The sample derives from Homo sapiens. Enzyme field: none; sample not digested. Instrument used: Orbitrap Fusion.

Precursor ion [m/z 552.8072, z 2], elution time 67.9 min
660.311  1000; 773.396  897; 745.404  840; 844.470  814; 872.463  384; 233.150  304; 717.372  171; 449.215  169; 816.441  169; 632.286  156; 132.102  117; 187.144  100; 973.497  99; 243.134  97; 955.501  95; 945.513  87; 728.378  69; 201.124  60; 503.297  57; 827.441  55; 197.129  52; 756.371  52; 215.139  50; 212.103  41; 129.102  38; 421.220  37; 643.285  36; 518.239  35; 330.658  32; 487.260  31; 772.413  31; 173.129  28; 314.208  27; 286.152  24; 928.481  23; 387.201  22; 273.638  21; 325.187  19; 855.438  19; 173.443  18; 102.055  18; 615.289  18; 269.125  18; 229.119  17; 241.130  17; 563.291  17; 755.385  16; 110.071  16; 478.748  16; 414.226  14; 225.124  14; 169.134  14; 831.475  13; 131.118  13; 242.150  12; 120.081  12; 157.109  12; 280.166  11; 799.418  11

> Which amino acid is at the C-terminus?
L/I, leucine or isoleucine.

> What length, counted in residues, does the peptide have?
Number of residues: 9.

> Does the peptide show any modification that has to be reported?
No modification to report.

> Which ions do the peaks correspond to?
132.102 [y1 +I]; 233.150 [y2 +T]; 286.152 [b2 +RE]; 449.215 [b3 +Y]; 273.638 [b4++ +P]; 660.311 [b5 +N]; 330.658 [b5++]; 773.396 [b6 +L]; 387.201 [b6++]; 872.463 [b7 +V]; 487.260 [b8++ +T]; 215.139 [y2-H2O]; 314.208 [y3-H2O]; 269.125 [b2-NH3]; 643.285 [b5-NH3]; 755.385 [b6-H2O]; 756.371 [b6-NH3]; 855.438 [b7-NH3]; 955.501 [b8-H2O]; 478.748 [b8-NH3++]; 421.220 [a3]; 745.404 [a6]; 844.470 [a7]; 173.129 [internal VT-CO]; 201.124 [internal VT]; 212.103 [internal PN]; 325.187 [internal PNL]; 102.055 [immonium E]

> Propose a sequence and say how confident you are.
REYPNLVTI 99%